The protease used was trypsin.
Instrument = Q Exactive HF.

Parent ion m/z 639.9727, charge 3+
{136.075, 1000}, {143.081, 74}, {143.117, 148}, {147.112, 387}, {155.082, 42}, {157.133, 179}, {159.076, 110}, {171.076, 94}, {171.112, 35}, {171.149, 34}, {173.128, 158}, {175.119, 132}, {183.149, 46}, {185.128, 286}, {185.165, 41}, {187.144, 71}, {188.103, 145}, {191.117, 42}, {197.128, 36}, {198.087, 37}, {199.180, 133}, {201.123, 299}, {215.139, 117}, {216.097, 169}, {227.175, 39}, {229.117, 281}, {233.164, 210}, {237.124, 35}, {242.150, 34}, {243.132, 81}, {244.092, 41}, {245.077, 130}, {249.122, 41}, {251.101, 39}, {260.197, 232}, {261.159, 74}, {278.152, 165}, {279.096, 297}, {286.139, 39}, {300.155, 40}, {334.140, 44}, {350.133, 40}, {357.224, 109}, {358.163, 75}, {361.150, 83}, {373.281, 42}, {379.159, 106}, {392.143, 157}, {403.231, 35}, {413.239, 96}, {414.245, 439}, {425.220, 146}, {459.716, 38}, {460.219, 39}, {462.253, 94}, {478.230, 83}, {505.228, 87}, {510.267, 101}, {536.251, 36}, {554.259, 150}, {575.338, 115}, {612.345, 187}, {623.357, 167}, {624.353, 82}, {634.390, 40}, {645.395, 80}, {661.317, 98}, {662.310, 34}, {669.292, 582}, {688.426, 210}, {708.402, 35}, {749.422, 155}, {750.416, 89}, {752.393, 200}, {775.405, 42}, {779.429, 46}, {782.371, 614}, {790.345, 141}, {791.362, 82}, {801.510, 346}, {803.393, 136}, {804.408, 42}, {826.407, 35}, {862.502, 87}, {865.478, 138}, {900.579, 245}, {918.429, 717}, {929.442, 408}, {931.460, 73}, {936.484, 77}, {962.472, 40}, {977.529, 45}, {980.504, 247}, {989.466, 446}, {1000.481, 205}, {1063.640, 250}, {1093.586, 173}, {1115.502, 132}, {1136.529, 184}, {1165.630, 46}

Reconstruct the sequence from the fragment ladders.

For the precursor at m/z 639.9727 in charge state 3+, the neutral mass is 1916.896 Da.

The y ions, taken from the C-terminus, build up from water plus a proton (19.018):
y1 147.112: +128.094 = K
y2 278.152: +131.040 = M
y3 425.220: +147.068 = F
y4 554.259: +129.039 = E
y5 669.292: +115.033 = D
y6 782.371: +113.079 = L/I
y7 929.442: +147.071 = F
y8 1000.481: +71.039 = A
y9 1115.502: +115.021 = D
Subtracting the last y ion from MH+: 802.40 = a gap (residues unknown)

Beginning at a proton (1.007), read the b ions from the N-terminus:
b 357.224: +356.217 = a gap (residues unknown)
b 414.245: +57.021 = G
b 803.393: +389.148 = a gap (residues unknown)
b 918.429: +115.036 = D
b 989.466: +71.037 = A
b 1136.529: +147.063 = F

Combined: <356.217>G<389.148>DAFLDEFMK. These steps give only the mass of each gap. L = Leu or Ile.

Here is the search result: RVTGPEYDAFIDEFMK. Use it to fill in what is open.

RVT accounts for the 356.217 gap (calc. 356.217).
PEY accounts for the 389.148 gap (calc. 389.159).
The peptide's calculated mass is 1916.898 Da.

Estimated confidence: confident
Identified fragments:
147.11	y1
278.15	y2
425.22	y3
554.26	y4
669.29	y5
782.37	y6
929.44	y7
1000.48	y8
1115.50	y9
357.22	b3
414.25	b4
803.39	b7
918.43	b8
459.72	b8^2+
989.47	b9
1136.53	b10
536.25	y4-18
775.41	a7
155.08	internal GP
159.08	internal TG
173.13	internal VT-28
201.12	internal VT
229.12	internal ID
233.16	internal FI-28
245.08	internal DE
251.10	internal YD-28
261.16	internal FI
279.10	internal YD
334.14	internal DAF
350.13	internal YDA
392.14	internal DEF
505.23	internal FIDE
136.08	imm(Y)
460.22	b8^2+ iso1